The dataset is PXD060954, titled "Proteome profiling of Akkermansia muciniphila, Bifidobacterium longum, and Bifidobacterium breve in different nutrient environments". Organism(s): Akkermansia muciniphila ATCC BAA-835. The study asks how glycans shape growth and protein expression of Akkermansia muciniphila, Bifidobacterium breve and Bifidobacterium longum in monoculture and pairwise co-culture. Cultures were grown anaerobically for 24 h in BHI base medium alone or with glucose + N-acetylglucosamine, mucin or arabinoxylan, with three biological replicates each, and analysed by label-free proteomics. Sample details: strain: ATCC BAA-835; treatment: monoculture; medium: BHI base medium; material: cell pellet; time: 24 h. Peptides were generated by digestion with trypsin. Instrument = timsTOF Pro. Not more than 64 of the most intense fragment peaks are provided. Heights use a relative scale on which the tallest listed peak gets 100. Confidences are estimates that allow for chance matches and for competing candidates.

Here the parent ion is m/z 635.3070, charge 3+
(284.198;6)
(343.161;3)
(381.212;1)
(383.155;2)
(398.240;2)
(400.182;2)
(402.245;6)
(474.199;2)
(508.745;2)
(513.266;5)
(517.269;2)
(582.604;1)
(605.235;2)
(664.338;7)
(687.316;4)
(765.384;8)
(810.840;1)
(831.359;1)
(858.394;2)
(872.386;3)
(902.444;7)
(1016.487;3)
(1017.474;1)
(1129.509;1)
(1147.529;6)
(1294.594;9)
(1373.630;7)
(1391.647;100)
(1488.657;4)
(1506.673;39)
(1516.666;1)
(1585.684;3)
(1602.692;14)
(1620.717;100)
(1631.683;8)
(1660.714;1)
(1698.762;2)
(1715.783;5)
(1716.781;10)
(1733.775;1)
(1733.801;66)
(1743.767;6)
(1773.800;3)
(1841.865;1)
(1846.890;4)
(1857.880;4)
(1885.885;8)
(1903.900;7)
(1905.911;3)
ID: GLINDPFMNHTFDINR
Assignment confidence: 99%
Modified residues: none | Calculated monoisotopic mass: 1902.9047 Da | Mass error: -2.9 ppm | Share of listed intensity explained: 89% | Backbone bonds with an ion: 13 of 15 | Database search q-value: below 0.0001 | Protein match: Phospho-2-dehydro-3-deoxyheptonate aldolase (Amuc_0744, B2UQ45) | Protein's organism: Akkermansia muciniphila | Precursor neutral mass: 1902.899 Da | Order not fixed by the main ion series: I14-R16
Assigned peaks: 284.198 is b3 | 343.161 is internal IND | 381.212 is b4-17 | 398.240 is b4 | 402.245 is y3 | 474.199 is internal NDPF | 508.745 is y8^2 | 513.266 is b5 | 517.269 is y4 | 664.338 is y5 | 687.316 is y11-18^2 | 765.384 is y6 | 858.394 is y14-18^2 | 902.444 is y7 | 1016.487 is y8 | 1129.509 is y9-18 | 1147.529 is y9 | 1294.594 is y10 | 1373.630 is y11-18 | 1391.647 is y11 | 1488.657 is y12-18 | 1506.673 is y12 | 1602.692 is y13-18 | 1620.717 is y13 | 1715.783 is y14-18 | 1716.781 is y14-17 | 1733.801 is y14 | 1846.890 is y15 | 1903.900 is parent